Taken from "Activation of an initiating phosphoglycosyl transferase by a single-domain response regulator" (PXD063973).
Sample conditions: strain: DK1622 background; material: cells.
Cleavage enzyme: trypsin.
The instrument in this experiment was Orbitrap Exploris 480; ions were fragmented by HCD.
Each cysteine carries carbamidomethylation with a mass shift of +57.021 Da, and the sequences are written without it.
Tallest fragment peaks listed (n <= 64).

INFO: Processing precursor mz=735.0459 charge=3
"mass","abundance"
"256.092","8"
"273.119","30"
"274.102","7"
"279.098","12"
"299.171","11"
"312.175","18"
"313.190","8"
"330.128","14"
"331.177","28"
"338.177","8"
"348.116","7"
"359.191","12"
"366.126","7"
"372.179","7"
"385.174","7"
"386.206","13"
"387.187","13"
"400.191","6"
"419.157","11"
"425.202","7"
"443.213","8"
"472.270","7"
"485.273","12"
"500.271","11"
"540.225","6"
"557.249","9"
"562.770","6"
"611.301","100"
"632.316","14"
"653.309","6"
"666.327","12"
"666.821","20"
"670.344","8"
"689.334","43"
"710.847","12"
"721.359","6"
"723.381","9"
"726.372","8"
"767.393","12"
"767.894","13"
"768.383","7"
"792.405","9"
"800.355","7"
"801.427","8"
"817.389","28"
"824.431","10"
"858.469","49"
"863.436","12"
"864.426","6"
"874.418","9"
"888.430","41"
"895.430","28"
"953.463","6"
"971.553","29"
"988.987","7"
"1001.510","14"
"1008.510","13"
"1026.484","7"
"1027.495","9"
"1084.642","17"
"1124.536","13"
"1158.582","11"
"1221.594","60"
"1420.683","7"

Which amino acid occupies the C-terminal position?
The residue is arginine (R).

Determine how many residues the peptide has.
Number of residues: 19.

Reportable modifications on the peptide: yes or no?
No, none to report.

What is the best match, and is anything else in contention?
LNAEELIAQPPTEAMKEYR (highly likely, 90%)

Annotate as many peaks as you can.
b3 (299.171); internal-IAQ (313.190); internal-AEE (330.128); y2 (338.177); internal-EEL (372.179); internal-PPTE (425.202); internal-AEEL (443.213); b5-NH3 (540.225); b5 (557.249); y9^2 (562.770); y10^2 (611.301); b6-NH3 (653.309); y11-H2O^2 (666.327); y11-NH3^2 (666.821); b6 (670.344); y12^2 (710.847); y5 (726.372); y13^2 (767.393); y13^2 iso1 (767.894); y8 (1027.495); y9 (1124.536); y10 (1221.594); y12 (1420.683)
Likely co-fragmented peptide: GTDILLGGNAEVLAK [z=2] - b3 (274.102); b4 (387.187); b5 (500.271); y9 (858.469); y10 (971.553); y11 (1084.642)